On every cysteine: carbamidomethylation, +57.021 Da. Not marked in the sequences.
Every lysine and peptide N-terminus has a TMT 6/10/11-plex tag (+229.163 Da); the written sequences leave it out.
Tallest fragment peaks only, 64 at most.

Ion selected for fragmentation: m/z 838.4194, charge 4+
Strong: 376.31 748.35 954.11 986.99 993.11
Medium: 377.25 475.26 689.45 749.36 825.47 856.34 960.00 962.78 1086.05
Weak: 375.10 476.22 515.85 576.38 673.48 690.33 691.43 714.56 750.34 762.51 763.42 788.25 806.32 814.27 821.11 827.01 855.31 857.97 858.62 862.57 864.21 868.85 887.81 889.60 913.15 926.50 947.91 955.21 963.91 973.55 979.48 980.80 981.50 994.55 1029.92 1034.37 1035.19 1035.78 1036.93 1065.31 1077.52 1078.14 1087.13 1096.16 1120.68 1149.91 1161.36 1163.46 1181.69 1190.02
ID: YQLNPQGMDTSNMDVFVQQYADTVK
Probability: 90%
Modifications: only the fixed ones | Chemical formula: C141[13C]8H230N34[15N]2O47S2 | Error: +3.6 ppm | Matched intensity: 27% | Cleavages seen: 11 of 24 | From protein: Thiol:disulfide interchange protein DsbA (dsbA, P0AEG5) | Position in protein: 178-202 | Neutral mass: 3349.648 Da
Peak identities: 376.31 = y1 | 748.35 = b4 | 962.78 = b15(2+) | 749.36 = b4 isotope | 377.25 = y1 isotope | 689.45 = b10(2+) | 475.26 = y2 | 515.85 = b7(2+) | 691.43 = y4 | 673.48 = y4-18 | 762.51 = y5 | 973.55 = b6 | 576.38 = y3 | 1181.69 = y8

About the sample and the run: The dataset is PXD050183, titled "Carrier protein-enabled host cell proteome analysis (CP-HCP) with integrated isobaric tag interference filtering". Species of origin: Escherichia coli. Experimental condition: strain: DH5-alpha; material: cell lysate digest; medium: LB broth. The peptides come from proteins digested with trypsin. Mass spectrometer Orbitrap Fusion, fragmentation CID. Fragment tolerance: 0.5 m/z.